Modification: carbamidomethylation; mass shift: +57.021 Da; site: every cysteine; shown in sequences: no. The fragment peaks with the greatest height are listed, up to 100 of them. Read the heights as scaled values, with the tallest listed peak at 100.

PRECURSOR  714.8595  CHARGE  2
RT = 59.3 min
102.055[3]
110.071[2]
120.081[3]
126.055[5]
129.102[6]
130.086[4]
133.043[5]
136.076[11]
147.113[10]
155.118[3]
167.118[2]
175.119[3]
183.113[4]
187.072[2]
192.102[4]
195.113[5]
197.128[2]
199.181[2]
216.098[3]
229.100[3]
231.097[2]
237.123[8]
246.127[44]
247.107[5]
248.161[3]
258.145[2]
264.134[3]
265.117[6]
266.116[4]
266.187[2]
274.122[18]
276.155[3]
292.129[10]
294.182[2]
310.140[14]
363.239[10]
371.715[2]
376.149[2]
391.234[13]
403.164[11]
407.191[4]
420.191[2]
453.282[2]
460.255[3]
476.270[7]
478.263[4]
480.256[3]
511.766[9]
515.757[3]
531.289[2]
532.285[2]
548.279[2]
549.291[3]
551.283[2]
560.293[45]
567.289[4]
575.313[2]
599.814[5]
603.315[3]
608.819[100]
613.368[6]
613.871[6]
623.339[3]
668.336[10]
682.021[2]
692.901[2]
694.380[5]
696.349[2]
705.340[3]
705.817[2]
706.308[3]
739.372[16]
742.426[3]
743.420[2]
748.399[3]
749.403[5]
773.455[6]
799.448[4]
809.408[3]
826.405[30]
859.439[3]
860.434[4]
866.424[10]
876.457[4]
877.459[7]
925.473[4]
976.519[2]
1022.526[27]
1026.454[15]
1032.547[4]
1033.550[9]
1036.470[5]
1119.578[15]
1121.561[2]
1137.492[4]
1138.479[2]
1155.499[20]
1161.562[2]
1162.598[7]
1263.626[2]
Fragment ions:
y12^2+ 608.819
y11^2+ 560.293
y8 826.405
y10 1022.526
y7 739.372
y11 1119.578
b3 310.140
int. PPPV 391.234
y6 668.336
b3-H2O 292.129
y10^2+ 511.766
int. PP 195.113
y12-H2O^2+ 599.814
y5 567.289
b4 407.191
y9 925.473
int. PPPVS 478.263
y1 175.119
immonium F 120.081
y4 480.256
b6 603.315
int. PP-CO 167.118
int. VSA 258.145
int. PPV 294.182
y11-H2O^2+ 551.283
int. PV 197.128
Best hit: [-17.0265]-QTPPPVSATSGTFR (high)
Modified residues: cyclisation to pyroglutamate on the N-terminus | Formula: C63H97N17O21 | Monoisotopic mass: 1427.7045 Da | Source protein: Homeobox-containing protein 1 (HMBOX1, Q6NT76) | Taxon: Homo sapiens | Observed mass: 1427.704 Da | Residues the ladder does not order: Q1-T2, G11-F13

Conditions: The biological material was derived from Homo sapiens. Experimental condition: strain: U2OS; treatment: hydroxyurea; time: 2 h; extract: His10-SUMO-2 conjugate purification (denaturing). The digest was prepared with trypsin. Note that fragmentation was by HCD.